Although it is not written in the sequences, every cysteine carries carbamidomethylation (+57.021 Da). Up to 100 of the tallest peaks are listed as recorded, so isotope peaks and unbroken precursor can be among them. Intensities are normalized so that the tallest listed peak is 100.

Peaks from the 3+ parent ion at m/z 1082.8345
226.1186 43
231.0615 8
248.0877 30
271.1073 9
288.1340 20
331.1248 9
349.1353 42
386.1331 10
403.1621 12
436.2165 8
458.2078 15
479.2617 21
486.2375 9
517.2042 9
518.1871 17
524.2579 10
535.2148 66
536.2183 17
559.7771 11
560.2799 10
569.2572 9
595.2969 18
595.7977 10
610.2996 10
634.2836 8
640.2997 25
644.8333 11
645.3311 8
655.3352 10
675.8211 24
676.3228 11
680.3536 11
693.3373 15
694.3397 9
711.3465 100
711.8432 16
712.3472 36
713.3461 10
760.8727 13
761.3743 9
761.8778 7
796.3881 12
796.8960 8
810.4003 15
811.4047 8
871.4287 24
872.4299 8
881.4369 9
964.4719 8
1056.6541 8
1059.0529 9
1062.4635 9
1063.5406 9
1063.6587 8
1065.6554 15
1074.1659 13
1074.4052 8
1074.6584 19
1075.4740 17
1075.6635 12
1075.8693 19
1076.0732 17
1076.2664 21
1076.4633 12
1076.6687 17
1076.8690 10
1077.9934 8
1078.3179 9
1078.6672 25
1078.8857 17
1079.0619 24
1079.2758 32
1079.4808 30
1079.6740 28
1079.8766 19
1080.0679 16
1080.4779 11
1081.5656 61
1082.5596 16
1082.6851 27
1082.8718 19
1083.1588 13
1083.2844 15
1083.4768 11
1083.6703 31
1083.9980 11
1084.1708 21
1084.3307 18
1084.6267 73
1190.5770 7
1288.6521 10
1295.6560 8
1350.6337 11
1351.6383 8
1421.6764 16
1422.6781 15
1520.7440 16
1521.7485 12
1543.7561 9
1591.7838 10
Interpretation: MTPQPGVPAEEAAAAVAAESSTGTWTTVWTDN
Confidence in the match: probable, 90%
Modified residues: none
Chemical formula: C140H212N36O51S
Error: -0.2 ppm
Matched intensity: 30%
Bond coverage: 10 of 31
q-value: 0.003
Organism: Synechocystis sp.
Neutral mass: 3245.482 Da
Peak annotations:
231.0615  y_2-NH3
248.0877  y_2
331.1248  y_3-H2O
349.1353  y_3
403.1621  int. WTD
458.2078  b_4
479.2617  int. PQPGV
517.2042  y_4-H2O
518.1871  y_4-NH3
535.2148  y_4
536.2183  y_4 M+1
569.2572  int. PAEEAA
634.2836  y_5
693.3373  b_7-H2O
694.3397  b_7-H2O M+1
711.3465  b_7
712.3472  b_7 M+1
713.3461  b_7 M+2
1350.6337  b_14
1351.6383  b_14 M+1
1421.6764  b_15
1422.6781  b_15 M+1
1520.7440  b_16
1521.7485  b_16 M+1
1591.7838  b_17

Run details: organism=Synechocystis sp. PCC 6803 substr. GT-I. Sample details: strain: PCC 6803 substrain GT-I; material: cells; medium: BG-11; setting: turbidostat photobioreactor, artificial day-night light regime, 7% CO2. The digesting enzyme was trypsin. MS instrument: Q Exactive HF | fragmentation: HCD.